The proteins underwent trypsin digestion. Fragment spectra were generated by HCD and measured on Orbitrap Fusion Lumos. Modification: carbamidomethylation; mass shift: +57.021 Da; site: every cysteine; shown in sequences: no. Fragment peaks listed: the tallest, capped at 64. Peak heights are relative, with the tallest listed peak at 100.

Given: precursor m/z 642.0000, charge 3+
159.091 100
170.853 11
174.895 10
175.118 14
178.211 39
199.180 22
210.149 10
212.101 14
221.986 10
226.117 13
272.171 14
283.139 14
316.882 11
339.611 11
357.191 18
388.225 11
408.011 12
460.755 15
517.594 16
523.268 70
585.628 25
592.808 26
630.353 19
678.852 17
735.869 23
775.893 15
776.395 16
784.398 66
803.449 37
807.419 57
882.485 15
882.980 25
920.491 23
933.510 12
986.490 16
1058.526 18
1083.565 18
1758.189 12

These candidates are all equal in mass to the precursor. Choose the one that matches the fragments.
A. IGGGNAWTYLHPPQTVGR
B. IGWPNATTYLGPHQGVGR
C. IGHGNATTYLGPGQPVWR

Answer: B

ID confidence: confident
Annotation:
| m/z | ion |
|---|---|
| 175.118 | y1 |
| 388.225 | y4 |
| 807.419 | y8 |
| 460.755 | y9++ |
| 1083.565 | y10 |
| 592.808 | y11++ |
| 678.852 | y13++ |
| 735.869 | y14++ |
| 784.398 | y15++ |
| 523.268 | y15+++ |
| 357.191 | b3 |
| 775.893 | y15-NH3++ |
| 212.101 | PN internal |
| 283.139 | PNA internal |
| 159.091 | W immonium |
| 776.395 | y15-NH3++ iso1 |